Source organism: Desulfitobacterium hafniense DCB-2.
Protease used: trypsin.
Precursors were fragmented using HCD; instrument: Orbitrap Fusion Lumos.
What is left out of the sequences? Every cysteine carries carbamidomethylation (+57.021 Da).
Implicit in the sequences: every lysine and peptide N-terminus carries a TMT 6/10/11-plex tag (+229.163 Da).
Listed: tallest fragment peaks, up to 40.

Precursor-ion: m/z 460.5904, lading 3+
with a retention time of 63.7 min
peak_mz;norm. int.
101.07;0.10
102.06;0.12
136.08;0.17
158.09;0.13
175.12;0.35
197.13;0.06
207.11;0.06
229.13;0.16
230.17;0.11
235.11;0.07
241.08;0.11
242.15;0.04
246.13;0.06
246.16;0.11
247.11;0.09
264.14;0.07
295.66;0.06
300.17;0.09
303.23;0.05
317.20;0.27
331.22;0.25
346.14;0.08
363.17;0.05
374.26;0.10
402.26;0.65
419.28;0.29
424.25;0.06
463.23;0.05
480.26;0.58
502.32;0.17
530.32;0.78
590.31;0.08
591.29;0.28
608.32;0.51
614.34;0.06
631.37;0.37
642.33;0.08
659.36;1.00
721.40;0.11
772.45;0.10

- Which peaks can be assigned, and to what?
  Q immonium	101.07
E immonium	102.06
Y immonium	136.08
y1-NH3	158.09
y1	175.12
internal YA-CO	207.11
y2-NH3	229.13
intact tag	230.17
internal YA	235.11
internal LQ	242.15
y2	246.16
y3-NH3	300.17
a1	303.23
y3	317.20
b1	331.22
internal QYA	363.17
a2	374.26
b2	402.26
y4-NH3	463.23
y4	480.26
a3	502.32
b3	530.32
y5-NH3	591.29
y5	608.32
a4	631.37
b4-NH3	642.33
b4	659.36
y6	721.40
b5	772.45

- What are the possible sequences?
  1. TAQELQYAAR (prob. 99%)

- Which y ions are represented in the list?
  y1, y2, y3, y4, y5 and y6.